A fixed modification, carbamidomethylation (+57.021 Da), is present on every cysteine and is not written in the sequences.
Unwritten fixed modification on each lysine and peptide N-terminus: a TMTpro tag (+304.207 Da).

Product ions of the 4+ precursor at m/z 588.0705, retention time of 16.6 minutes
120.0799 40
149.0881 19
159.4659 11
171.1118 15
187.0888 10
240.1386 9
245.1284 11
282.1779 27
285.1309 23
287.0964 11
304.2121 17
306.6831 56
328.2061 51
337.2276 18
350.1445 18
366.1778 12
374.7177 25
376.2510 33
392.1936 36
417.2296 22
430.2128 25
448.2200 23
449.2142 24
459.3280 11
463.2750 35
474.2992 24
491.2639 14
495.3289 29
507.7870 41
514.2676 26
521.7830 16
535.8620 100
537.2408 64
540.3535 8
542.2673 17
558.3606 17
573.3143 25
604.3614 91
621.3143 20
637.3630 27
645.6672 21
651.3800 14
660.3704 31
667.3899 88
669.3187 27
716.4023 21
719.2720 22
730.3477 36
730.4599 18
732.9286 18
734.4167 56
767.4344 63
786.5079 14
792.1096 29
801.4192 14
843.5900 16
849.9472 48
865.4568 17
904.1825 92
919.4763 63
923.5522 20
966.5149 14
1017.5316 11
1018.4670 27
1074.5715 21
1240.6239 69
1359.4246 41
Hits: {"AFQPFFVELTMPYSVIR": "99%"}
Modifications: only the fixed ones
Formula: C107[13C]7H170N22[15N]2O27S
Monoisotopic mass: 2348.2564 Da
Precursor mass error: -1.5 ppm
Backbone bonds with an ion: 8 of 16
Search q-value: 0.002
Measured neutral mass: 2348.253 Da
Labelled peaks: 474.30 y4, 637.36 y5, 734.42 y6, 865.46 y7, 966.51 y8, 801.42 y13 2+, 849.95 y14 2+, 376.25 b1, 651.38 b3, 716.40 y6-H2O, 495.33 a2, 120.08 immonium F

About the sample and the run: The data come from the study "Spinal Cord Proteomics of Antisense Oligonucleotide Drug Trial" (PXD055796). Sample source (organism): Homo sapiens. Recorded for this sample: run type: fraction series; material: spinal cord tissue; extract: high-pH reversed-phase peptide fraction; fraction: 43. The peptides come from proteins digested with trypsin. Spectra were acquired by HCD fragmentation; the instrument was Orbitrap Astral.